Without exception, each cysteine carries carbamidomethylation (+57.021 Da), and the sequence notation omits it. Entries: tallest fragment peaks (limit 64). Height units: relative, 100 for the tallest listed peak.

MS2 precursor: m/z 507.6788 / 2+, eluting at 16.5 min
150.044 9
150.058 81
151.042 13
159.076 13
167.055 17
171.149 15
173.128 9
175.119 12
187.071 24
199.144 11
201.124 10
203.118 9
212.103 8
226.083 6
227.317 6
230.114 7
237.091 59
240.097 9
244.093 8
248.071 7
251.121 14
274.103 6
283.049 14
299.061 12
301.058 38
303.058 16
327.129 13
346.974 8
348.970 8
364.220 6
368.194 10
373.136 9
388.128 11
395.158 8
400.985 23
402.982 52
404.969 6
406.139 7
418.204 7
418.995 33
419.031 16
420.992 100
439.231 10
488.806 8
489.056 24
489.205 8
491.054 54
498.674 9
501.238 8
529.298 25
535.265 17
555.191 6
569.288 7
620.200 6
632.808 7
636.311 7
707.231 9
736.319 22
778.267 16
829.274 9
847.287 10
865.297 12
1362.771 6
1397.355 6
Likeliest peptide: ADGESCSASM (confident, 99%)
Elemental formula: C36H59N11O19S2; Backbone bonds with an ion: 8 of 9; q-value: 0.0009; Residues the ladder does not order: A1-D2
Assigned peaks:
| m/z | ion |
|---|---|
| 150.058 | y(1) |
| 159.076 | a(2) |
| 187.071 | b(2) |
| 226.083 | b(3)-H2O |
| 237.091 | y(2) |
| 244.093 | b(3) |
| 274.103 | int(GES) |
| 373.136 | b(4) |
| 395.158 | y(4) |
| 406.139 | int(SCSA) |
| 498.674 | p-H2O²⁺ |
| 555.191 | y(5) |
| 620.200 | b(6) |
| 707.231 | b(7) |
| 778.267 | b(8) |
| 847.287 | b(9)-H2O |
| 865.297 | b(9) |

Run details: Experimental condition: material: plasma. The protein sample was treated with trypsin for digestion. Note that fragmentation was by HCD.